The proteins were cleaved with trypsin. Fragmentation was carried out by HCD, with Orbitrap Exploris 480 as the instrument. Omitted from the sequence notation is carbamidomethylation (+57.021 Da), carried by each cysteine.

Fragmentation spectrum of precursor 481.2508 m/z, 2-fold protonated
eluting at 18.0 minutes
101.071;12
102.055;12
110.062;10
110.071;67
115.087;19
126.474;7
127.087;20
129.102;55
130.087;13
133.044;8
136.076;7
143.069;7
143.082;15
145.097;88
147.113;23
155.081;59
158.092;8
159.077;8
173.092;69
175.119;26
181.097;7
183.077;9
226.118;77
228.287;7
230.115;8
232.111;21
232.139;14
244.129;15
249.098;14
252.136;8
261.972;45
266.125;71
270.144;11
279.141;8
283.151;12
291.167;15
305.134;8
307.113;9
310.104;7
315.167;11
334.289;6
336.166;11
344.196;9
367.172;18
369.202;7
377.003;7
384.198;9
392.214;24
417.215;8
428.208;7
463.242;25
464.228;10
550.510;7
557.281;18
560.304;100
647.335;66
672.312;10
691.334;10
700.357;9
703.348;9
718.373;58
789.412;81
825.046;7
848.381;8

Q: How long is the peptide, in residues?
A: 11 residues in total.

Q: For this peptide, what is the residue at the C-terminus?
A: K, that is, lysine.

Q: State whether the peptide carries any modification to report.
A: Nope.

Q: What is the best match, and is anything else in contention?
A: ATAASPATGSK
Confidence: confident, 99%

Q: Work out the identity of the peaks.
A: 115.087 = int(AA-CO); 129.102 = y1-H2O; 130.087 = y1-NH3; 143.082 = int(AA); 145.097 = a2; 147.113 = y1; 155.081 = b2-H2O; 159.077 = int(AS); 173.092 = b2; 226.118 = b3-H2O; 230.115 = int(AAS); 244.129 = b3; 252.136 = int(PAT-H2O); 270.144 = int(PAT); 291.167 = y3; 315.167 = b4; 392.214 = y4; 560.304 = y6; 647.335 = y7; 700.357 = y8-H2O; 718.373 = y8; 789.412 = y9

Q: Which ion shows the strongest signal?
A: Assignment for m/z 560.304: y6, i.e. the last 6 residues (PATGSK), charge 1+.

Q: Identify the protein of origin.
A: 2-oxoglutarate dehydrogenase complex component E1 (A0A8R2R8L1), residues 1035 to 1045 (not unique: other genes encoding it, 4).

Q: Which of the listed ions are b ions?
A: b2, b3 and b4.